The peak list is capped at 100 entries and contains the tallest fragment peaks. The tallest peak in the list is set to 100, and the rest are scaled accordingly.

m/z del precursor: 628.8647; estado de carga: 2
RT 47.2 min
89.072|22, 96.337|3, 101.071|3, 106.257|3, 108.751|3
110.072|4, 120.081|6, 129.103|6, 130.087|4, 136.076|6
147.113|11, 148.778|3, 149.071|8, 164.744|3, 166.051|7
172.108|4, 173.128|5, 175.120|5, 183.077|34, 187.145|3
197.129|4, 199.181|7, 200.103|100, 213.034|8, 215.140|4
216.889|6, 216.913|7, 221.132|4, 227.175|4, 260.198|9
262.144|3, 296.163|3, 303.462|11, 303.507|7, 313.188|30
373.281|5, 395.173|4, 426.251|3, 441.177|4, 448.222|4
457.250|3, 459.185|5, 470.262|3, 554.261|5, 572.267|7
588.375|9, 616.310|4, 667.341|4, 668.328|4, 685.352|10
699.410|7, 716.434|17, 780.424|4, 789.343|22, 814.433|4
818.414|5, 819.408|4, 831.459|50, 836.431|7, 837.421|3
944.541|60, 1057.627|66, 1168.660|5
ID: AQLLDQNTLLK - 0.99
Molecular formula: C55H97N15O18 | Calculated monoisotopic mass: 1255.7136 Da | Error: +1.0 ppm | Matched intensity: 67% | Backbone bonds with an ion: 8 of 10 | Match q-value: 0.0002 | Protein match: General vesicular transport factor p115 (p115, Q9W3N6) | Protein's organism: Drosophila melanogaster | Neutral mass: 1255.715 Da | Stretches of unproven order: A1-Q2, N7-T8
Fragment annotation: 101.07 imm Q, 129.10 y1-H2O, 130.09 y1-NH3, 147.11 y1, 172.11 a2, 183.08 b2-NH3, 187.15 internal TL-CO, 197.13 internal TL-H2O, 199.18 internal LL-CO, 200.10 b2, 215.14 internal TL, 227.18 internal LL, 260.20 y2, 296.16 b3-NH3, 313.19 b3, 373.28 y3, 459.19 internal DQNT, 470.26 internal QLLD, 588.38 y5, 699.41 y6-NH3, 716.43 y6, 814.43 y7-NH3, 831.46 y7, 944.54 y8, 1057.63 y9, 1168.66 y10-NH3

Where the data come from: Organism: Drosophila melanogaster. The sample: material: cultured cells; medium: Schneider's Drosophila medium; time: 48 h. Proteolysis was carried out with trypsin. MS instrument: Q Exactive HF | fragmentation: HCD.